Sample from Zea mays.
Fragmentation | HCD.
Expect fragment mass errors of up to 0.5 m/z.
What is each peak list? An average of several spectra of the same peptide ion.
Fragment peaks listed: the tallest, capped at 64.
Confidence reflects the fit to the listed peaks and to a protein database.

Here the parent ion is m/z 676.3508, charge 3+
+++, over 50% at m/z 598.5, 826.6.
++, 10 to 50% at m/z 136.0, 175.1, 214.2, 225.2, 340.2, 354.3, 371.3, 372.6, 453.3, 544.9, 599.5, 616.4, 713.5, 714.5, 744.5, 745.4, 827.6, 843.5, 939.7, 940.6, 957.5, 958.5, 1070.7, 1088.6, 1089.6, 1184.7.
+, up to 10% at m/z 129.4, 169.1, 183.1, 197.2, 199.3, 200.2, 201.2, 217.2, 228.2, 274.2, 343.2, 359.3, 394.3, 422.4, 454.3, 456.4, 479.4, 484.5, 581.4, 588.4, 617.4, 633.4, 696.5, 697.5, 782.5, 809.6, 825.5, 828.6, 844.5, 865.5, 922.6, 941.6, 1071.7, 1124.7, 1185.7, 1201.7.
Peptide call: SHDLYQVNMILDNLPVR
How sure: confident
PTMs: none; Theoretical neutral mass: 2026.0306 Da; Matched intensity: 86%; Order not shown by the fragments: S1-H2
Peak assignments:
- 826.6: y7
- 598.5: y5
- 713.5: y6
- 939.7: y8
- 744.5: b6
- 827.6: y7 isotope
- 957.5: b8
- 371.3: y3
- 616.4: b5
- 1088.6: b9
- 843.5: b7
- 453.3: b4
- 940.6: y8 isotope
- 354.3: y3-NH3
- 340.2: b3
- 1070.7: y9
- 714.5: y6 isotope
- 544.9: b9++
- 1184.7: y10
- 225.2: b2
- 958.5: b8 isotope
- 136.0: Imm-Y
- 599.5: y5 isotope
- 175.1: y1
- 745.4: b6 isotope
- 1089.6: b9 isotope
- 484.5: y4
- 809.6: y7-NH3
- 1071.7: y9 isotope
- 617.4: b5 isotope
- 696.5: y6-NH3
- 633.4: y11-H2O++
- 197.2: a2
- 588.4: a5
- 479.4: b8++
- 1185.7: y10 isotope
- 454.3: b4 isotope
- 922.6: y8-NH3
- 422.4: b7++
- 581.4: y5-NH3
- 1201.7: b10
- 825.5: b7-H2O
- 274.2: y2